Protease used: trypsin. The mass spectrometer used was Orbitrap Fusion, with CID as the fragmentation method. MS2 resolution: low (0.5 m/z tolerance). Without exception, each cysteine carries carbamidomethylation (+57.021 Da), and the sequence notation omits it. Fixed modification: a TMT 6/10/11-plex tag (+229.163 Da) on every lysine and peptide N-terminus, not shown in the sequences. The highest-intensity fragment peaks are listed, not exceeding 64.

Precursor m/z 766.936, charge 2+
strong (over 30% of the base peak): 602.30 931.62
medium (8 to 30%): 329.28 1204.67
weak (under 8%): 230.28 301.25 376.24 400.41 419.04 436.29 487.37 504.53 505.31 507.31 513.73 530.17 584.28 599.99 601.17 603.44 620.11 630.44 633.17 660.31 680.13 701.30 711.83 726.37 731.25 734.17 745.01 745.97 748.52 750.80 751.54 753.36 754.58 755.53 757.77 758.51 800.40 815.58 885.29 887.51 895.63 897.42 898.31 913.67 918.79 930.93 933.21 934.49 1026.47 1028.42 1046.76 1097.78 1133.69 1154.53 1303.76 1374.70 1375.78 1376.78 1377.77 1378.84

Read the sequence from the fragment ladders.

The precursor m/z of 766.936 at charge 2+ translates to a neutral mass of 1531.857 Da.

From a start of water plus a proton (19.018), the y ions read from the C-terminal end:
y? 507.31: +488.29 = a gap that fits K(+229.16) + M (order open)
y? 931.62: +424.31 = unidentified residues
y? 1046.76: +115.14 = D
y? 1133.69: +86.93 = S
y? 1204.67: +70.98 = A
How far from the last y ion to MH+? 328.19 = V with the terminal +229.16

Stepping through the b ions from the N-terminus, beginning from a proton (1.007):
b1 329.28: +328.27 = V with the terminal +229.16
b2 400.41: +71.13 = A
b3 487.37: +86.96 = S
b4 602.30: +114.93 = D
b6 800.40: +198.10 = a gap that fits P + T, or V + V (order open)
b8 1026.47: +226.07 = a gap that fits E + P, or L/I + L/I (order open)
b9 1097.78: +71.31 = A
b10 1154.53: +56.75 = G
Step from the final b ion to the whole peptide (MH+ - H2O): 360.32 = unidentified residues

These steps get as far as VASD<198.10><226.07>AG<360.32>, leaving the gaps open.

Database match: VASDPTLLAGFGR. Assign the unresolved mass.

198.10 = PT (calculated 198.100)
226.07 = LL (calculated 226.168)
360.32 = FGR (calculated 360.191)
The whole peptide comes to 1531.856 Da, against 1531.857 measured.

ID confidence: confident
Fragment assignments: 301.25 a1, 329.28 b1, 400.41 b2, 487.37 b3, 507.31 y5, 602.30 b4, 800.40 b6, 931.62 y9, 1026.47 b8, 1046.76 y10, 1097.78 b9, 1133.69 y11, 1154.53 b10, 1204.67 y12